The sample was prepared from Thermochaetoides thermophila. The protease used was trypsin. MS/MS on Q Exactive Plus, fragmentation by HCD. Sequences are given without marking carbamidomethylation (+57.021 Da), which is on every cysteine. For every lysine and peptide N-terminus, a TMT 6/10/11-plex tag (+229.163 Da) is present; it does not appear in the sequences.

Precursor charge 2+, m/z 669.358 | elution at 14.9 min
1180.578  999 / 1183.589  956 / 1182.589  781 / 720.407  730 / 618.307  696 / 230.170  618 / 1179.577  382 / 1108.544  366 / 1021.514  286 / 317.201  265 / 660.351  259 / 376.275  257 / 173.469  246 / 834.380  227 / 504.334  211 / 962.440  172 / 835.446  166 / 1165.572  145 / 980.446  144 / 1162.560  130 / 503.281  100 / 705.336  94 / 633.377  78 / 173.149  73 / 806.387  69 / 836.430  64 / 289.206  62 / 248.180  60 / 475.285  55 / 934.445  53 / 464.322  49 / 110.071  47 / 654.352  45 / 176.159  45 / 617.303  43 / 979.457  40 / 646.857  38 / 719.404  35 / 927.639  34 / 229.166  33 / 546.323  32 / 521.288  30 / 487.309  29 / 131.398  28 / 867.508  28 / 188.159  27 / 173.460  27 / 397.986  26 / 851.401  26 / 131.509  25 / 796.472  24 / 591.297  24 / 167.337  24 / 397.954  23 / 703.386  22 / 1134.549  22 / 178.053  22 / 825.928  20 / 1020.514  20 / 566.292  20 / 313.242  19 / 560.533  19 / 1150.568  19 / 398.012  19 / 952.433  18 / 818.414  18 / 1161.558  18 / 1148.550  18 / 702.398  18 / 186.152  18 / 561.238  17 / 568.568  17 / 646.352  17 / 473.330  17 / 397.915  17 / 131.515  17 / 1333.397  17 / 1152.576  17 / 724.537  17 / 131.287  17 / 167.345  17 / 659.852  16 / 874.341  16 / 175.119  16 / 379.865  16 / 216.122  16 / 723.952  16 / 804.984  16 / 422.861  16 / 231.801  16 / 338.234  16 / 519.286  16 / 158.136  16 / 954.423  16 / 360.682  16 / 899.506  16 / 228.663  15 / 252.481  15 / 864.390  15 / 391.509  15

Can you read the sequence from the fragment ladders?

Precursor neutral mass is 1336.701 Da (m/z 669.358, charge state 2+).

For the y series, read from the C-terminus and start from water plus a proton (19.018):
y1 376.275: +357.257 = K(+229.16)
y2 504.334: +128.059 = Q
y3 633.377: +129.043 = E
y4 720.407: +87.030 = S
y6 1021.514: +301.107 = a mass that would fit D + W
From the final y ion to the whole peptide (MH+): 316.19 = S with the terminal +229.16

The b series goes from the N-terminus, and its starting value is a proton (1.007):
b1 317.201: +316.194 = S with the terminal +229.16
b2 503.281: +186.080 = W
b3 618.307: +115.026 = D
b4 705.336: +87.029 = S
b5 834.380: +129.044 = E
b6 962.440: +128.060 = Q
Last b ion to MH+ minus water: 357.26 = K(+229.16)

Matched peptide: SWDSEQK. Calculated mass: 1336.703 Da.

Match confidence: 99%
Assignments:
m/z 230.170: intact tag
m/z 289.206: a1
m/z 317.201: b1
m/z 376.275: y1
m/z 475.285: a2
m/z 487.309: y2-NH3
m/z 503.281: b2
m/z 504.334: y2
m/z 618.307: b3
m/z 633.377: y3
m/z 660.351: prec-H2O 2+
m/z 702.398: y4-H2O
m/z 703.386: y4-NH3
m/z 705.336: b4
m/z 720.407: y4
m/z 806.387: a5
m/z 818.414: y5-NH3
m/z 834.380: b5
m/z 934.445: a6
m/z 962.440: b6
m/z 1021.514: y6